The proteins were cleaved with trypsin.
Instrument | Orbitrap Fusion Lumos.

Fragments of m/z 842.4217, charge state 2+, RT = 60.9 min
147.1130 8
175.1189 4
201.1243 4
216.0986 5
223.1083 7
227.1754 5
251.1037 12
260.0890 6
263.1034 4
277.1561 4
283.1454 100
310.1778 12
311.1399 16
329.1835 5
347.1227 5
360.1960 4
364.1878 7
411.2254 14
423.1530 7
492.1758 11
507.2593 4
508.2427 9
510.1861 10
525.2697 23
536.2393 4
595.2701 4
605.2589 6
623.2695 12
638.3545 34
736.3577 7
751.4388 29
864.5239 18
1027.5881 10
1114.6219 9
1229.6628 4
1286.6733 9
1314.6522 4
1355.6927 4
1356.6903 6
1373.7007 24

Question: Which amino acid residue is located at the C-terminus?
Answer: K (lysine).

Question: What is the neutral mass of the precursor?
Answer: The value is 1682.829 Da, the product of (m/z − 1.00728) and 2.

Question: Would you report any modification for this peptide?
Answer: No reportable modification.

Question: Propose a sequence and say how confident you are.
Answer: FYSGDSYIILNTYK
Chance of being right: 99%
Other contenders: none

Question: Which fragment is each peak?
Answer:
- y(1), 147.1130
- internal NT, 216.0986
- internal YS-CO, 223.1083
- internal II, 227.1754
- internal YS, 251.1037
- internal SGD, 260.0890
- internal YI, 277.1561
- a(2), 283.1454
- y(2), 310.1778
- b(2), 311.1399
- internal LNT, 329.1835
- internal SGDS, 347.1227
- internal SYI, 364.1878
- y(3), 411.2254
- internal YSGD, 423.1530
- y(4)-H2O, 507.2593
- y(4)-NH3, 508.2427
- y(4), 525.2697
- y(5), 638.3545
- y(6), 751.4388
- y(7), 864.5239
- y(8), 1027.5881
- y(9), 1114.6219
- y(11), 1286.6733
- y(12)-H2O, 1355.6927
- y(12)-H2O isotope, 1356.6903
- y(12), 1373.7007

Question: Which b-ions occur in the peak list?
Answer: b2.

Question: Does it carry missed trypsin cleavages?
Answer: There are none.